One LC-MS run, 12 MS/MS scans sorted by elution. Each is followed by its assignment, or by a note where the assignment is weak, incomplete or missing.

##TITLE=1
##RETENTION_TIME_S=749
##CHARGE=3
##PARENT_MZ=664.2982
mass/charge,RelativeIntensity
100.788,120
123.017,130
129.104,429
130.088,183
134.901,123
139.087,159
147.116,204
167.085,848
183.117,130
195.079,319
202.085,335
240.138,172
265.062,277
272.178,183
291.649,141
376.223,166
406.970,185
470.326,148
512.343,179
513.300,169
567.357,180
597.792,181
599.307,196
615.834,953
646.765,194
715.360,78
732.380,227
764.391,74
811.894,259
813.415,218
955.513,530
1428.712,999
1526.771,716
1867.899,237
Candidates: {"SNPS[Phospho]PPSAAM[Oxidation]GSAVQHSAAK": 0.40, "SNPSPPSAAM[Oxidation]GS[Phospho]AVQHSAAK": 0.10, "something else": 0.50}
Too few site-determining ions to place the modification firmly.
Annotation (best match):
130.088	y1-NH3
202.085	b2
376.223	y4
955.513	y10
1428.712	y15

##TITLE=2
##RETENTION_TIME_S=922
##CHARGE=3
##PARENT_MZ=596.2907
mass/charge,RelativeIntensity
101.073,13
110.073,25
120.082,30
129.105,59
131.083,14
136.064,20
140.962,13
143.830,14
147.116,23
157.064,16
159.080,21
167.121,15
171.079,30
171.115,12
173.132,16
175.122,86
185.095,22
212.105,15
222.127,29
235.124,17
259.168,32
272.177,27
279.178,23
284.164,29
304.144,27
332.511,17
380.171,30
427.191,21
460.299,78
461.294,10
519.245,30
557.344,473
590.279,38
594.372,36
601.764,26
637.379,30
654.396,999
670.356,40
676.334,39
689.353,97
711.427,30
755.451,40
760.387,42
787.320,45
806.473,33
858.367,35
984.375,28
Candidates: {"AGS[Phospho]PHSAVASSTPPSVVR": 0.60, "AGSPHS[Phospho]AVASSTPPSVVR": 0.25}
Too few site-determining ions to place the modification firmly.
Annotation (best match):
101.073	a2
110.073	imm(H)
131.083	int. SA-CO
159.080	int. SA
171.115	int. AV
175.122	y1
185.095	int. PS
235.124	int. PH
279.178	y5++
284.164	int. PSV
460.299	y4
519.245	b6-H3PO4
557.344	y5
590.279	parent-H2O+++
637.379	y6-NH3
654.396	y6
689.353	y14-NH3++
755.451	y7
760.387	b9-H3PO4
787.320	b8
858.367	b9

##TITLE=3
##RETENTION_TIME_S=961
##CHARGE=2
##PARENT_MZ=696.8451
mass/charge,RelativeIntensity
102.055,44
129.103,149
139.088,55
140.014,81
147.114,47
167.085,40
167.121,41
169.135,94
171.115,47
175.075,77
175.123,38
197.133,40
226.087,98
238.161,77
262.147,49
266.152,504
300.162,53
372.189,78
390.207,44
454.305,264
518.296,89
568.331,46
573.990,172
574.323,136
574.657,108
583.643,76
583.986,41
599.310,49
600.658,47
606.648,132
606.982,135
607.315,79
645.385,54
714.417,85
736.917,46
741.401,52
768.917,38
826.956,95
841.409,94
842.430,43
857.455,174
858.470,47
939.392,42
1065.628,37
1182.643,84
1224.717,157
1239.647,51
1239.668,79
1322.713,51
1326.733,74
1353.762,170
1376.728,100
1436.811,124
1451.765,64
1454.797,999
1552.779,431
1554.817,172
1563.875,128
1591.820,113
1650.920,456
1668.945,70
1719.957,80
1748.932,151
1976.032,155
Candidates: {"KLS[Phospho]VGGDSDPPLK": 0.35, "KLSVGGDS[Phospho]DPPLK": 0.25, "something else": 0.40}
Too few site-determining ions to place the modification firmly.
Annotation (best match):
129.103	y1-H2O
147.114	y1
454.305	y4
841.409	b9-H3PO4
939.392	b9

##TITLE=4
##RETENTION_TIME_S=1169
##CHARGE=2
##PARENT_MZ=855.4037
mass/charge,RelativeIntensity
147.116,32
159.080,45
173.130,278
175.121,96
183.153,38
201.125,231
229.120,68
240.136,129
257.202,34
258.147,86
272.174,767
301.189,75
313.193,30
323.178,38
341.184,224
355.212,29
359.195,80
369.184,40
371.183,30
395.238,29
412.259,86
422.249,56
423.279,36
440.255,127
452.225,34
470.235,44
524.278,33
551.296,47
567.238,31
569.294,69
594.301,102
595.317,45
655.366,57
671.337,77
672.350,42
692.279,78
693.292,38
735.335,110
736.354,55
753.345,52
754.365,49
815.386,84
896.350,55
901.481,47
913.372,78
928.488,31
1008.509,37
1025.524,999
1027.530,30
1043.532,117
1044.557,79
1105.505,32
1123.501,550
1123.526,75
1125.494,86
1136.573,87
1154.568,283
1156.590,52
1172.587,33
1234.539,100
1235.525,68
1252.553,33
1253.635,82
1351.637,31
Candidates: {"SLGTVEPIC[Carbamidomethyl]SVNT[Phospho]PR": 0.95}
Annotation:
173.130	a2
175.121	y1
201.125	b2
229.120	int. VE
240.136	b3-H2O
258.147	b3
272.174	y2
341.184	b4-H2O
355.212	y3-H3PO4
359.195	b4
440.255	b5-H2O
567.238	y4
569.294	b6-H2O
655.366	y6-H3PO4
735.335	y6-H2O
753.345	y6
815.386	y7-H3PO4
896.350	y7-NH3
913.372	y7
928.488	y8-H3PO4
1025.524	y9-H3PO4
1105.505	y9-H2O
1123.501	y9
1154.568	y10-H3PO4
1234.539	y10-H2O
1235.525	y10-NH3
1252.553	y10
1253.635	y11-H3PO4
1351.637	y11

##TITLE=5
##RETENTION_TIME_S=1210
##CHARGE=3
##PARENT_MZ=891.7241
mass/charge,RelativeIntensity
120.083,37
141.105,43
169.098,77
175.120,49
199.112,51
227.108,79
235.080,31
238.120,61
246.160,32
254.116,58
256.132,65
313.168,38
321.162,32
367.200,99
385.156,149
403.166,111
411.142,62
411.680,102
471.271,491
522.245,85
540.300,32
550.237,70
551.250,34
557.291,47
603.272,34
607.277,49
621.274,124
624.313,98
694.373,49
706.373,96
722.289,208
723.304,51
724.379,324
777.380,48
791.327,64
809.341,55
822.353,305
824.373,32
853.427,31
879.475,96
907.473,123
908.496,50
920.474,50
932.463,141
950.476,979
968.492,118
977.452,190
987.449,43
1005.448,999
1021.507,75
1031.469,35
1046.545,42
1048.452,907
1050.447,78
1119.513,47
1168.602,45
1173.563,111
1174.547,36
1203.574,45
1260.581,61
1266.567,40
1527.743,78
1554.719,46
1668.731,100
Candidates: {"SRS[Phospho]PVDSPVPASM[Oxidation]FAPEPSS[Phospho]PGAAR": 0.70, "S[Phospho]RSPVDSPVPASM[Oxidation]FAPEPSS[Phospho]PGAAR": 0.20, "SRS[Phospho]PVDSPVPASM[Oxidation]FAPEPS[Phospho]SPGAAR": 0.05}
Too few site-determining ions to place the modification firmly.
Annotation (best match):
120.083	imm(F)
141.105	int. PA-CO
169.098	int. PA
175.120	y1
238.120	int. PAS-H2O
246.160	y2
256.132	int. PAS
313.168	b3-H3PO4
403.166	y8-NH3++
411.142	b3
411.680	y8++
471.271	y5
540.300	y6-H3PO4
550.237	int. PASM[Oxidation]F
551.250	y11-H2O++
621.274	int. PASM[Oxidation]FA
624.313	b6-H3PO4
722.289	b6
724.379	y8-H3PO4
791.327	b7-H2O
809.341	b7
822.353	y8
853.427	y9-H3PO4
907.473	b9-H3PO4
950.476	y10-H3PO4
977.452	a9
987.449	b9-H2O
1005.448	b9
1021.507	y11-H3PO4
1048.452	y10
1119.513	y11
1168.602	y12-H3PO4
1260.581	b12
1266.567	y12
1527.743	b15-H3PO4
1668.731	y16

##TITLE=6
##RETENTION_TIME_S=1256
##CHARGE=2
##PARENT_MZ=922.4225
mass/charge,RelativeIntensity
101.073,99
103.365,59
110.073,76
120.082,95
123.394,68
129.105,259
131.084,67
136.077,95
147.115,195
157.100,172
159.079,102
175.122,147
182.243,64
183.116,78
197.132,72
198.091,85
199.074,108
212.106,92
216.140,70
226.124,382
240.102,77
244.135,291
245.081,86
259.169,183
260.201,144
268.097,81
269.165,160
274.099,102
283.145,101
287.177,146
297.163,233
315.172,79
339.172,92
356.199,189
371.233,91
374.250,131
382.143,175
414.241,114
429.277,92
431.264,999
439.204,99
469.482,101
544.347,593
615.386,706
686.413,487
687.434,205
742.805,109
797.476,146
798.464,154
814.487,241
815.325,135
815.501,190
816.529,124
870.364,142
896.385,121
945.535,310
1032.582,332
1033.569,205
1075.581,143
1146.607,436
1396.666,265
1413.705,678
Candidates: {"VGSASS[Phospho]ENSMQAALGNLK": 0.50, "VGSAS[Phospho]SENSMQAALGNLK": 0.45}
Too few site-determining ions to place the modification firmly.
Annotation (best match):
101.073	imm(Q)
129.105	a2
147.115	y1
157.100	b2
216.140	a3
226.124	b3-H2O
244.135	b3
260.201	y2
287.177	a4
297.163	b4-H2O
315.172	b4
356.199	int. ALGN
374.250	y3
414.241	y4-NH3
431.264	y4
544.347	y5
615.386	y6
686.413	y7
797.476	y8-NH3
814.487	y8
945.535	y9
1032.582	y10
1146.607	y11

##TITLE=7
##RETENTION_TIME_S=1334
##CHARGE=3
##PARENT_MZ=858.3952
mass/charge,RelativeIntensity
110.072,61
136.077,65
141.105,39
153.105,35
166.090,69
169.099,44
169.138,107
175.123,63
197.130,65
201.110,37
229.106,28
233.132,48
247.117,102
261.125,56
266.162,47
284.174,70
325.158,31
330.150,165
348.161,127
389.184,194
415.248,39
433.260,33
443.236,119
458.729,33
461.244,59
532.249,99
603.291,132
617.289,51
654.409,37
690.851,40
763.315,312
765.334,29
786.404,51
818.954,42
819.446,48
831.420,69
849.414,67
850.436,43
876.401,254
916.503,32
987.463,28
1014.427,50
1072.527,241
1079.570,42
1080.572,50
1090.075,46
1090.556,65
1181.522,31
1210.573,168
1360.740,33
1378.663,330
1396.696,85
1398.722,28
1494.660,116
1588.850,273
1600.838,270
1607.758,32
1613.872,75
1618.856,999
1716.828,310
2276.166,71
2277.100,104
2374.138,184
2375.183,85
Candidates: {"WMY[Phospho]T[Phospho]VRKGYRPVTYHNWR": 0.35, "WMY[Phospho]TVRKGY[Phospho]RPVTYHNWR": 0.10, "WMYT[Phospho]VRKGY[Phospho]RPVTYHNWR": 0.10, "something else": 0.45}
Too few site-determining ions to place the modification firmly.
Annotation (best match):
110.072	imm(H)
136.077	imm(Y)
876.401	y6
916.503	y14++
1072.527	y8

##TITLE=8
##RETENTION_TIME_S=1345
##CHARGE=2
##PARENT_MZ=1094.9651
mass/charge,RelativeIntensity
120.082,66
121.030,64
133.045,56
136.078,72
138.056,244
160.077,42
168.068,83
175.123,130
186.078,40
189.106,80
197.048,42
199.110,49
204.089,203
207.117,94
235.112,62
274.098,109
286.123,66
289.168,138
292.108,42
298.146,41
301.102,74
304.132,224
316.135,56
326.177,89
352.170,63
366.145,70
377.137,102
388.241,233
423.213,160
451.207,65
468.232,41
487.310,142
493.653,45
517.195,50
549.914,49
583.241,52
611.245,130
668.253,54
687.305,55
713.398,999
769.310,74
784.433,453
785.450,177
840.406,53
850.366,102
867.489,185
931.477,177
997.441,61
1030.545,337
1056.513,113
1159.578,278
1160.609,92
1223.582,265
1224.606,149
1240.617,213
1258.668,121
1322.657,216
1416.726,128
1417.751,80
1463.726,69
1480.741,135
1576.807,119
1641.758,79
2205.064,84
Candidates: {"AYS[Phospho]FC[Carbamidomethyl]GTVEYM[Oxidation]APEVVNR": 0.90}
Annotation:
120.082	imm(F)
133.045	imm(C(cam))
136.078	imm(Y)
175.123	y1
207.117	a2
235.112	b2
289.168	y2
304.132	b3-H3PO4
316.135	int. M[Oxidation]AP
326.177	int. PEV
388.241	y3
451.207	b4-H3PO4
487.310	y4
611.245	b5-H3PO4
668.253	b6-H3PO4
713.398	y6
769.310	b7-H3PO4
784.433	y7
931.477	y8
1030.545	y9-CH4SO
1159.578	y10-CH4SO
1223.582	y10
1322.657	y11
1416.726	y13-CH4SO
1463.726	y13-NH3
1480.741	y13

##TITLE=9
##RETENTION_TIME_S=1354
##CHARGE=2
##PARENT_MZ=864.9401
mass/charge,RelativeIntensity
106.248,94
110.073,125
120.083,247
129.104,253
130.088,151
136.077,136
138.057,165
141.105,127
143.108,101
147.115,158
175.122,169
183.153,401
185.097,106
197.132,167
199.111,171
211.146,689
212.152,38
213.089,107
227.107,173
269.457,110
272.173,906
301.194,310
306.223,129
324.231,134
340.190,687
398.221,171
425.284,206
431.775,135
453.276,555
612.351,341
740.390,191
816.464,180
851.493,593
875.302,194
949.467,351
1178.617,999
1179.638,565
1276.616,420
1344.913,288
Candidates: {"LPLEPETPGSLVGS[Phospho]PR": 0.90}
Annotation:
175.122	y1
183.153	a2
199.111	int. TP
211.146	b2
212.152	b2 isotope
227.107	int. EP
272.173	y2
306.223	b3-H2O
324.231	b3
340.190	int. PLE
398.221	y4-H3PO4
425.284	a4
453.276	b4
851.493	y9-H3PO4
949.467	y9
1178.617	y12-H3PO4
1276.616	y12

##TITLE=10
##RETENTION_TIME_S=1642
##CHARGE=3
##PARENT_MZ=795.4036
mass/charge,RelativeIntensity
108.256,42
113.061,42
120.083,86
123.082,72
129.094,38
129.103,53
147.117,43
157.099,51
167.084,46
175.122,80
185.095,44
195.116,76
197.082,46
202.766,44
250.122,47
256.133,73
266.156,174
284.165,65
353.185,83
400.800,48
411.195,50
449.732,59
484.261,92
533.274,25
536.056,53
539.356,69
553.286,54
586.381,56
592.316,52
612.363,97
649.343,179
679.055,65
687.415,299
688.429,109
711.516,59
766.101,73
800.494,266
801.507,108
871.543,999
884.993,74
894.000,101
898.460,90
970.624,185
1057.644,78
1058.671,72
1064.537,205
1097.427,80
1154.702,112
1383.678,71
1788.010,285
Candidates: {"[Acetyl]-SSPPAPGTAGPTS[Phospho]PSVALTNLALR": 0.85, "something else": 0.15}
Annotation:
157.099	int. SP-CO
167.084	int. SP-H2O
175.122	y1
185.095	int. SP
195.116	int. PP
256.133	int. PGT
284.165	int. PSV
353.185	int. SPPA
411.195	b4
586.381	y5
612.363	y12-H3PO4++
687.415	y6
800.494	y7
871.543	y8
970.624	y9
1057.644	y10
1154.702	y11

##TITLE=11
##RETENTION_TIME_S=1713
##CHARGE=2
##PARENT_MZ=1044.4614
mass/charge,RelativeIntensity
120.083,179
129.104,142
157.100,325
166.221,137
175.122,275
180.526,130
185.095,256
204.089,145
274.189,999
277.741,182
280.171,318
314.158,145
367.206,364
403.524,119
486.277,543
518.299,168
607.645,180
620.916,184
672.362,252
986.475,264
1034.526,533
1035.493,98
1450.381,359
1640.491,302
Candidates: {"SPLS[Phospho]PFDTETFNWPDVR": 0.20, "S[Phospho]PLSPFDTETFNWPDVR": 0.15, "SPLSPFDTET[Phospho]FNWPDVR": 0.15, "SPLSPFDT[Phospho]ETFNWPDVR": 0.10, "something else": 0.40}
Too few site-determining ions to place the modification firmly.
Annotation (best match):
120.083	imm(F)
157.100	a2
185.095	b2
274.189	y2
280.171	b3-H2O
486.277	y4

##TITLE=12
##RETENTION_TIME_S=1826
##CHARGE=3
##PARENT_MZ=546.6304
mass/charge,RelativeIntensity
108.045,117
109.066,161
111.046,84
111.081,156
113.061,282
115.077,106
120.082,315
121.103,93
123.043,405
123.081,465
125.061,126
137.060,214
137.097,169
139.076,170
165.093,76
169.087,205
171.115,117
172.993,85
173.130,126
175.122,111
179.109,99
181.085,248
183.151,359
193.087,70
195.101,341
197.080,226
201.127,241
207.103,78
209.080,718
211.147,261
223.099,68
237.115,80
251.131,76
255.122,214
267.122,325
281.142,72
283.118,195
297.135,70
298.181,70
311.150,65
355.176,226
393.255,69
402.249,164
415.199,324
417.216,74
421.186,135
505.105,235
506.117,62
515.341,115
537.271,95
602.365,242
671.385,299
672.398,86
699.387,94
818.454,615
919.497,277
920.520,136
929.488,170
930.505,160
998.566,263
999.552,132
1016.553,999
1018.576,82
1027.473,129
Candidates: {"ISLPLPTFS[Phospho]SLNLR": 0.95}
Annotation:
120.082	imm(F)
173.130	a2
175.122	y1
393.255	b4-H2O
402.249	y3
602.365	y5
671.385	y6-H3PO4
818.454	y7-H3PO4
919.497	y8-H3PO4
1016.553	y9-H3PO4

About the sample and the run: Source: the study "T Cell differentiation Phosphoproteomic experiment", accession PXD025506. Sample from Mus musculus. Sample details: strain: D10.G4.1 T cell line; material: CD4+ T cells; time: 10 min; medium: RPMI 1640 with 10% fetal bovine serum and IL-2; extract: Fe-NTA phosphopeptide enrichment of tryptic digest. The enzyme used for digestion was trypsin. Measurements were performed with Q Exactive HF as the instrument.